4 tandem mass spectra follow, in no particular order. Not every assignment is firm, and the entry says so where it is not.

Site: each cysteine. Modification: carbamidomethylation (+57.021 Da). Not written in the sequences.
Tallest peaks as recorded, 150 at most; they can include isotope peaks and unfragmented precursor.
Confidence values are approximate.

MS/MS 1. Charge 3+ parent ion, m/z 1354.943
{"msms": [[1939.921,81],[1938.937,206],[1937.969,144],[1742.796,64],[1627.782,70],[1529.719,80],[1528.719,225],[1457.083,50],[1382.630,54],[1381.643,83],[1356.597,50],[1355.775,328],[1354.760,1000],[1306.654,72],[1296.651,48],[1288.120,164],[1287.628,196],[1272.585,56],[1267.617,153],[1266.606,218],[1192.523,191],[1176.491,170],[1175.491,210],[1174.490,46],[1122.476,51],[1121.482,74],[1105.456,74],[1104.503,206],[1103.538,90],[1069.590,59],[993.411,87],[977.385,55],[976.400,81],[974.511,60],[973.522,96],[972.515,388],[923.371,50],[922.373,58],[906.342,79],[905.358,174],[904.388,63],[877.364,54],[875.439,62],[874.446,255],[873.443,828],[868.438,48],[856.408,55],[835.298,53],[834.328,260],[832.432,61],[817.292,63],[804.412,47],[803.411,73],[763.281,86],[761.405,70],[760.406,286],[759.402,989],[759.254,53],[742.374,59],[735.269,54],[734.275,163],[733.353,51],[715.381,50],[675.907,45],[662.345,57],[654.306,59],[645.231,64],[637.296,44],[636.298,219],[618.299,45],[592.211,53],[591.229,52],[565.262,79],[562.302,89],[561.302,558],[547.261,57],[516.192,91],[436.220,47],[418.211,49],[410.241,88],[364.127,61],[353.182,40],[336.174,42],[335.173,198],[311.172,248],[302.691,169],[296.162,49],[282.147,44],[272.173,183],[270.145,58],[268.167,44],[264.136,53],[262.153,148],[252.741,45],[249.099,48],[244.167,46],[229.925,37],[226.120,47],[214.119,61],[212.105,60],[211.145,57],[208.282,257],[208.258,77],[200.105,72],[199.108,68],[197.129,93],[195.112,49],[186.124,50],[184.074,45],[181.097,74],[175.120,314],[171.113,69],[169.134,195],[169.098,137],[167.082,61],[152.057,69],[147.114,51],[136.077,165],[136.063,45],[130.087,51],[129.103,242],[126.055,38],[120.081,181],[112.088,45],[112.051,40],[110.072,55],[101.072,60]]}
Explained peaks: y1 175.120, y2 262.153, y5 561.302, y6 662.345, y7 759.402, y8 873.443, y9 972.515, y10 1103.538, y11 1266.606, y12 1381.643, y13 1528.719, y14 1627.782, y17 1937.969, b9 922.373, b10 993.411, b11 1121.482, b12 1192.523, y7-NH3 742.374, y8-NH3 856.408, y24-NH3++ 1287.628, b2-NH3 249.099, b3-NH3 364.127, b5-H2O 591.229, b5-NH3 592.211, b7-NH3 763.281, b8-NH3 834.328, b9-NH3 905.358, b10-NH3 976.400, b12-H2O 1174.490, b12-NH3 1175.491, a1 101.072, int. AP 169.098, int. PV-CO 169.134, int. PT-CO 171.113, int. PT-H2O 181.097, int. VN-CO 186.124, int. PP 195.112, int. PV 197.129, int. PT 199.108, int. AQ 200.105, int. NP 212.105, int. VN 214.119, int. PPS-H2O 264.136, int. APV 268.167, int. PPS 282.147, int. PTP 296.162, int. PVN 311.172, int. PPSA 353.182, int. PVNV 410.241, immonium H 110.072, immonium R-NH3 112.088, immonium F 120.081, immonium Y 136.077, y5 iso1 562.302, y7 iso1 760.406, y7 iso2 761.405, y8 iso1 874.446, b9 iso1 923.371, y9 iso1 973.522, b11 iso1 1122.476, b12-NH3 iso1 1176.491, y11 iso1 1267.617, y24-NH3++ iso1 1288.120, y13 iso1 1529.719
Candidate: QHDNNGNAAAQAPT[Phospho]PPSATEAPVNVFDYMVNPTPTTSR isolated at M+2 (0.50); alternatively QHDNNGNAAAQAPTPPSAT[Phospho]EAPVN[Deamidated]VFDYMVNPTPTTSR isolated at M+1 (0.20); alternatively QHDNNGNAAAQAPTPPSAT[Phospho]EAPVNVFDYMVNPTPTTSR isolated at M+2 (0.10); alternatively QHDNNGNAAAQAPTPPS[Phospho]ATEAPVNVFDYMVNPTPTTSR isolated at M+2 (0.10)
Species: Neurospora crassa

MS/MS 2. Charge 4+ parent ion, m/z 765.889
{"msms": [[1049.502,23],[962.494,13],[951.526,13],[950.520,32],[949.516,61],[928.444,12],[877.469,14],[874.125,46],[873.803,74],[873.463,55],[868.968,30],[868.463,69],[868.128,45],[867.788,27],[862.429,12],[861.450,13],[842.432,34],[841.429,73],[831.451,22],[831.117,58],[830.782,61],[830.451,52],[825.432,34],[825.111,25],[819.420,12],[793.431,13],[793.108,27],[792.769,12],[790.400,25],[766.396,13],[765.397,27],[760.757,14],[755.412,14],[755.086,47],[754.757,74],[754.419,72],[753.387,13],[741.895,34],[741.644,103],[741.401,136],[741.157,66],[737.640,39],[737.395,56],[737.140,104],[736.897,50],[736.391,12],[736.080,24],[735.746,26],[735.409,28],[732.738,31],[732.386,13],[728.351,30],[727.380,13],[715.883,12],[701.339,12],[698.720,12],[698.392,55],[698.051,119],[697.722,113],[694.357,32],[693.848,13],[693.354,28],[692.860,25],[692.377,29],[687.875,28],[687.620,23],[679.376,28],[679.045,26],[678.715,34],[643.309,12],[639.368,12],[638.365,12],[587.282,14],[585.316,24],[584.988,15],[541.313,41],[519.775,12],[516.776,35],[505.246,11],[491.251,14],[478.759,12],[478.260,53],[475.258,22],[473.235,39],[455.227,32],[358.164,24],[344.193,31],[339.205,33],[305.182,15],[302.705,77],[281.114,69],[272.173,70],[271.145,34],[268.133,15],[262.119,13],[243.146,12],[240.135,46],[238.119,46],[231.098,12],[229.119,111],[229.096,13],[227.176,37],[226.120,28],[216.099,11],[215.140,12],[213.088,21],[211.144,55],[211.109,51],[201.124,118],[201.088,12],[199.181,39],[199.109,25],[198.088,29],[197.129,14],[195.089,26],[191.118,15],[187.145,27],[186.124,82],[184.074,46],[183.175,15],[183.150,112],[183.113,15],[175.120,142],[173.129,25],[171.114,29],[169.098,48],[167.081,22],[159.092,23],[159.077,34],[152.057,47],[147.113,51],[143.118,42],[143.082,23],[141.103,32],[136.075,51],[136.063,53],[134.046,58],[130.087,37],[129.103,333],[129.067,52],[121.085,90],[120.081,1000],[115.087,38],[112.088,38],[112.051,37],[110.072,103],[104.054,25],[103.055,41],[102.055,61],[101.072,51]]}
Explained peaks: y1 175.120, y5 541.313, y9++ 478.260, b2 159.077, b3 216.099, b4 344.193, b5 473.235, b6 587.282, y10-H3PO4++ 519.775, b3-H2O 198.088, b5-H2O 455.227, immonium E 102.055, immonium H 110.072, immonium R-NH3 112.088, y9++ iso1 478.759
Candidate: TGGKENNGLGPALPIRPNHT[Phospho]GSNRPPATR isolated at M+1 (0.40); alternatively TGGKENNGLGPALPIRPN[Deamidated]HT[Phospho]GSNRPPATR (0.10); alternatively TGGKENNGLGPALPIRPNHTGS[Phospho]NRPPATR isolated at M+1 (0.10)

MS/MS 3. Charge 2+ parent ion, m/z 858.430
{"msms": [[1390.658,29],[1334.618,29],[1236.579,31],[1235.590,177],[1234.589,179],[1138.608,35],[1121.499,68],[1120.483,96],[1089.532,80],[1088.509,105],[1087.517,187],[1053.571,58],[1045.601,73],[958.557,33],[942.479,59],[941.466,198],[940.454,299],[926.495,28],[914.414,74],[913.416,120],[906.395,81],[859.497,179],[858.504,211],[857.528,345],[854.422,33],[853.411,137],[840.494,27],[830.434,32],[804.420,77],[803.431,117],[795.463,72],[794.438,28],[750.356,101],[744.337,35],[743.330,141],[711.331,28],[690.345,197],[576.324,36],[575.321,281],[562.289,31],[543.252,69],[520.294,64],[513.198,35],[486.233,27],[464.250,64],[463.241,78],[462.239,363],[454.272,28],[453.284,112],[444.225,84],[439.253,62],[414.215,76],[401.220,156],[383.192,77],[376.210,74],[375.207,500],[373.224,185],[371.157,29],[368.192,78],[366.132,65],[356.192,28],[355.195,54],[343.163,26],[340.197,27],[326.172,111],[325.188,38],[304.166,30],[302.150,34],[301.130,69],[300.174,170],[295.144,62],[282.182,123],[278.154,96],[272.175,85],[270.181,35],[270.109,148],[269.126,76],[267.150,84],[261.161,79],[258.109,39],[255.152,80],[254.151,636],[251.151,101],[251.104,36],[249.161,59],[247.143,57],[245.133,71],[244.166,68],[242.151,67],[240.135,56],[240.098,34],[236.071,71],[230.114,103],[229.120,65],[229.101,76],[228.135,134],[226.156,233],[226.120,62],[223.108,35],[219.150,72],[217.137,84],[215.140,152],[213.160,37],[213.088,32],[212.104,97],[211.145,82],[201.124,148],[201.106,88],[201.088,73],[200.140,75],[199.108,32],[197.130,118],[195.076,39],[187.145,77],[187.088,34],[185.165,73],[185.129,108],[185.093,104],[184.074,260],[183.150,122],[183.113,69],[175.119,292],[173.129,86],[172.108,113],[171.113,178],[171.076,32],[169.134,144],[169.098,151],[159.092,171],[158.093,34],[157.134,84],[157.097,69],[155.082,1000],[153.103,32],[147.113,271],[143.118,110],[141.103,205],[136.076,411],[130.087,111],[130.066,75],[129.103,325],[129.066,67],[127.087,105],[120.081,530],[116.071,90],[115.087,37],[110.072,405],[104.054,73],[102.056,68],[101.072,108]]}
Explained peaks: y1 147.113, y2 278.154, y3 375.207, y4 462.239, y5 575.321, y6 690.345, y7 853.411, y8 940.454, y9 1087.517, y10 1234.589, b3 228.135, b4 325.188, y1-H2O 129.103, y1-NH3 130.087, y4-H2O 444.225, a3 200.140, int. PGV 254.151, int. GVF 304.166, int. SYD 366.132, int. PGVF 401.220, int. FSYD 513.198, immonium M 104.054, immonium F 120.081, immonium Y 136.076, int. PGV iso1 255.152, y3 iso1 376.210, y4 iso1 463.241, y5 iso1 576.324, y7 iso1 854.422, y10 iso1 1235.590
Candidate: GGIPGVFFSYDISPMK isolated at M+1 (0.99)
Calculated monoisotopic mass: 1713.8436 Da | Backbone bonds with an ion: 12 of 15 | Species: Neurospora crassa

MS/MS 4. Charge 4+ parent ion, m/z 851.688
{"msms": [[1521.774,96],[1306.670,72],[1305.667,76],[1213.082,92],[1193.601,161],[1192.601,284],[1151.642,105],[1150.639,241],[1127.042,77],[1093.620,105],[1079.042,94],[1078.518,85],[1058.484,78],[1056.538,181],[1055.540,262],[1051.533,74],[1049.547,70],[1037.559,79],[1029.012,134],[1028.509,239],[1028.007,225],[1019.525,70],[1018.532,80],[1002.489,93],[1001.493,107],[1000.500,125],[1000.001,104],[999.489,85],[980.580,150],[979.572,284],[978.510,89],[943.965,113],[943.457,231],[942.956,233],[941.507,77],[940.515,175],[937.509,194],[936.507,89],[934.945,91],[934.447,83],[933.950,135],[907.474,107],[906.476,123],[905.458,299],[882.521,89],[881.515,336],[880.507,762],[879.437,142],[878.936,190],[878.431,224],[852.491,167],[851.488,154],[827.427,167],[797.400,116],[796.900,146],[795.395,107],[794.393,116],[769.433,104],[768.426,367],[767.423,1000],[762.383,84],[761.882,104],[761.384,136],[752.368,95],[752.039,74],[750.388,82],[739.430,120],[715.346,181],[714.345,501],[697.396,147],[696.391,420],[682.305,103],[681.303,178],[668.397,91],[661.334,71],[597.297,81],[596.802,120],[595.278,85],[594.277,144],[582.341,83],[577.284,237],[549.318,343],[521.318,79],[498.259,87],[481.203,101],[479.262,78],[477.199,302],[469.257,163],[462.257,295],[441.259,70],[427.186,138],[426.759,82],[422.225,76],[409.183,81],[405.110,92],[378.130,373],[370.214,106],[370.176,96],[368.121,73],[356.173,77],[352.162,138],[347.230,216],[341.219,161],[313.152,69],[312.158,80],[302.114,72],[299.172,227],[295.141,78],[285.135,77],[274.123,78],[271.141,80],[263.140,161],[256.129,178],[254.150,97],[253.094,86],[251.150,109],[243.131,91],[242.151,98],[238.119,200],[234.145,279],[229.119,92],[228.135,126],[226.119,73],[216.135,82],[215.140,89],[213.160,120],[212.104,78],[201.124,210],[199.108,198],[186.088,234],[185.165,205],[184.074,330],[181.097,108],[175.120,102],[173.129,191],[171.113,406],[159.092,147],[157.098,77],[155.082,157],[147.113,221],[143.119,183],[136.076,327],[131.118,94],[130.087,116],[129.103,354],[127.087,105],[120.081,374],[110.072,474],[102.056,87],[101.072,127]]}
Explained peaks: y1 147.113, y2 234.145, y3 347.230, y4 462.257, y5 577.284, y6 714.345, y7 827.427, y8 940.515, y9 1055.540, y10 1192.601, y10++ 596.802, y13 1521.774, y13++ 761.384, y14++ 796.900, y15++ 878.431, y16++ 942.956, y17++ 999.489, y18++ 1028.007, b2 186.088, b3 299.172, b5 549.318, b6 696.391, b7 767.423, b8 880.507, b9 979.572, b11 1093.620, b12 1150.639, b19++ 941.507, b21++ 1049.547, y1-H2O 129.103, y1-NH3 130.087, y2-H2O 216.135, y16-H2O++ 933.950, b7-NH3 750.388, a5 521.318, a7 739.430, int. GP-CO 127.087, int. GI-CO 143.119, int. GP 155.082, int. VG 157.098, int. GI 171.113, int. LS-CO 173.129, int. PT-H2O 181.097, int. IV-CO 185.165, int. PT 199.108, int. LS 201.124, int. GGP 212.104, int. IV 213.160, int. NL 228.135, int. DL 229.119, int. GPT-H2O 238.119, int. LH 251.150, int. HD 253.094, int. GPT 256.129, int. VGGG 271.141, int. HF 285.135, int. GGPT 313.152, int. NLL 341.219, int. HFA 356.173, int. HDD 368.121, int. LHFA 469.257, int. LHDL 479.262, int. IHDD 481.203, int. PTGIE 498.259, immonium E 102.056, immonium H 110.072, immonium F 120.081, immonium Y 136.076, b6 iso1 697.396, y6 iso1 715.346, y13++ iso1 761.882, y13++ iso2 762.383, b7 iso1 768.426, b7 iso2 769.433, y14++ iso1 797.400, y15++ iso1 878.936, y15++ iso2 879.437, b8 iso1 881.515, b8 iso2 882.521, y16-H2O++ iso1 934.447, y16-H2O++ iso2 934.945, y16++ iso1 943.457, y16++ iso2 943.965, b9 iso1 980.580, y18++ iso1 1028.509, y18++ iso2 1029.012, y9 iso1 1056.538, b12 iso1 1151.642, y10 iso1 1193.601
Candidate: ANLLHFAIVGGGPTGIEYASELHDLIHDDLSK isolated at M+1 (0.99)
Calculated monoisotopic mass: 3401.7256 Da | Backbone bonds with an ion: 26 of 31 | Species: Neurospora crassa

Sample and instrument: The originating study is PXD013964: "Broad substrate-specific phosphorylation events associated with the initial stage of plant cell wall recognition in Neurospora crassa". The sample is from Neurospora crassa. Enzyme used for proteolysis: trypsin. What were the spectra measured on? Q Exactive.